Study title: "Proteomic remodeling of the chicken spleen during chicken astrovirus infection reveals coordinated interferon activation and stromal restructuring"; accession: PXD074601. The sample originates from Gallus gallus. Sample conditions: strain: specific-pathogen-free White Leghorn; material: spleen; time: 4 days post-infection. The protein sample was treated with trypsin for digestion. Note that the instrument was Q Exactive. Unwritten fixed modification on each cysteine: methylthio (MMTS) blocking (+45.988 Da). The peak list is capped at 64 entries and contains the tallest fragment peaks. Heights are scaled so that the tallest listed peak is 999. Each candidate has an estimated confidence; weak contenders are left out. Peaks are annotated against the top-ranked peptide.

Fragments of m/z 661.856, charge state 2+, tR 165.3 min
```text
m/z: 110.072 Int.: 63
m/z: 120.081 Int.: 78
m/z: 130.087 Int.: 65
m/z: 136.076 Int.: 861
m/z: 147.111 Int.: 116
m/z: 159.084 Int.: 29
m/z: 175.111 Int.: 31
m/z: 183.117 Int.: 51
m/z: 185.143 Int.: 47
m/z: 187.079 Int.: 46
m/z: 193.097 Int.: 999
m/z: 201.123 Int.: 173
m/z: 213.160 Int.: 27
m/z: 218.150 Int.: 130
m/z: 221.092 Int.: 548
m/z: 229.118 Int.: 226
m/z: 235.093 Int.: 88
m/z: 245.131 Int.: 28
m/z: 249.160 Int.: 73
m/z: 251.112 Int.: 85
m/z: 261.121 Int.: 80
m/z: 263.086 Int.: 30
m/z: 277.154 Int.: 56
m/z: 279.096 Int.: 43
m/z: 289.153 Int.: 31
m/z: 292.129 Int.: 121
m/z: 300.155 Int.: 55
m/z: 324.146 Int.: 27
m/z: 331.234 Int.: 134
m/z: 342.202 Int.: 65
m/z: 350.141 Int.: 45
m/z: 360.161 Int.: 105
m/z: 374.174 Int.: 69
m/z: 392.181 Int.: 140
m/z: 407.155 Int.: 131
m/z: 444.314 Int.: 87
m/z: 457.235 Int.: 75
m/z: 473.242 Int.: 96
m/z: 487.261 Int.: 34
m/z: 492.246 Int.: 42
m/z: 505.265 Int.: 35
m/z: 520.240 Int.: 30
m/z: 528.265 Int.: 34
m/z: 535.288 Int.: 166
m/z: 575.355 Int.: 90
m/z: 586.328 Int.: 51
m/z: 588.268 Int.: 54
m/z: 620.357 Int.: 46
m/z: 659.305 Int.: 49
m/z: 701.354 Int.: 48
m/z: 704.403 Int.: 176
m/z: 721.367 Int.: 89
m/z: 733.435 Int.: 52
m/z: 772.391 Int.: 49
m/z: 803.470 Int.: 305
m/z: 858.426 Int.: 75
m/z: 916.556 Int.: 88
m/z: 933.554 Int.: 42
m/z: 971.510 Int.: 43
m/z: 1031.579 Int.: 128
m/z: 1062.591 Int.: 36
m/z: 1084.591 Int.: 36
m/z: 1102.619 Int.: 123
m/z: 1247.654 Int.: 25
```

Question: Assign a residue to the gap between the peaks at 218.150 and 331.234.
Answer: A gap of 113.084 fits leucine or isoleucine (L/I), residue mass 113.084.

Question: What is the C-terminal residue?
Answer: The residue is lysine (K).

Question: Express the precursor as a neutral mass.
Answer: A neutral mass of 1321.697 Da follows from (m/z − 1.00728) × 2.

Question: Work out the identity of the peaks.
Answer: 193.097 is a2; 136.076 is immonium Y; 221.092 is b2; 803.470 is y7; 704.403 is y6; 201.123 is y2-17; 331.234 is y3; 407.155 is b4; 218.150 is y2; 1031.579 is y9; 1102.619 is y10; 292.129 is b3; 147.111 is y1; 360.161 is VEM internal; 473.242 is IVEM internal; 575.355 is y5; 916.556 is y8; 444.314 is y4; 374.174 is EML internal; 130.087 is y1-17; 342.202 is IVE internal; 300.155 is ADI internal; 492.246 is a5; 487.261 is EMLL internal; 520.240 is b5; 245.131 is ML internal; 213.160 is IV internal

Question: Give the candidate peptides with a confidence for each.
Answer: GYADIVEMLLAK (0.99)
Apparently also in the isolation window: LDYLDLYLIHWPSGFK (3+), giving 229.118 is b2; 392.181 is b3; 505.265 is b4; 535.288 is y5; 721.367 is y6; 858.426 is y7; 971.510 is y8; 1084.591 is y9; 1247.654 is y10